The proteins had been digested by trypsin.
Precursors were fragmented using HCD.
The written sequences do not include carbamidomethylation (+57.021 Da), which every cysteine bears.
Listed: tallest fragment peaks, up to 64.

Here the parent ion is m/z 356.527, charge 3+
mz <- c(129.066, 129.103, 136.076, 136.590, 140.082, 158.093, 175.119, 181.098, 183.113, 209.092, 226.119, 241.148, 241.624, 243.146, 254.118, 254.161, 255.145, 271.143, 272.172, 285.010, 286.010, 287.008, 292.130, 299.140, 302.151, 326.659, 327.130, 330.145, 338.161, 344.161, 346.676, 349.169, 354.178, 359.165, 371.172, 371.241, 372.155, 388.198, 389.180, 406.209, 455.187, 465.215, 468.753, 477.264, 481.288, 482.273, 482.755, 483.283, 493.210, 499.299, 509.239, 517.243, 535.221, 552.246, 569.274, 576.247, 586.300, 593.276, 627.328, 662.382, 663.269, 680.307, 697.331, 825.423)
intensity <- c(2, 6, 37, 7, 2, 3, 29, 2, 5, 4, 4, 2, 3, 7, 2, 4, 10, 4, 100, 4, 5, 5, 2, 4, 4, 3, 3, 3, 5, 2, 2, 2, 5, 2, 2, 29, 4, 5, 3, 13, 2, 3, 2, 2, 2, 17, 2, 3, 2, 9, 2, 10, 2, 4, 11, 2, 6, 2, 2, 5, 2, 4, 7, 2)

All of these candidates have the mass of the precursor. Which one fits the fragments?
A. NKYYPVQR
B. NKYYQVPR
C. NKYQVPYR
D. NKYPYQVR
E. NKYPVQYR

B (NKYYQVPR). Matched ions (b and y): 7 for A, 12 for B, 5 for C, 5 for D and 5 for E.

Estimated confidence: secure, 99%
Labelled peaks:
mz,ion
136.076,immonium Y
136.590,y2++
158.093,y1-NH3
175.119,y1
226.119,b2-NH3
243.146,b2
254.161,y2-H2O
255.145,y2-NH3
272.172,y2
292.130,YQ internal
349.169,b5++
371.241,y3
388.198,b3-H2O
389.180,b3-NH3
406.209,b3
468.753,y7-NH3++
477.264,y7++
481.288,y4-H2O
482.273,y4-NH3
499.299,y4
552.246,b4-NH3
569.274,b4
680.307,b5-NH3
697.331,b5
825.423,y6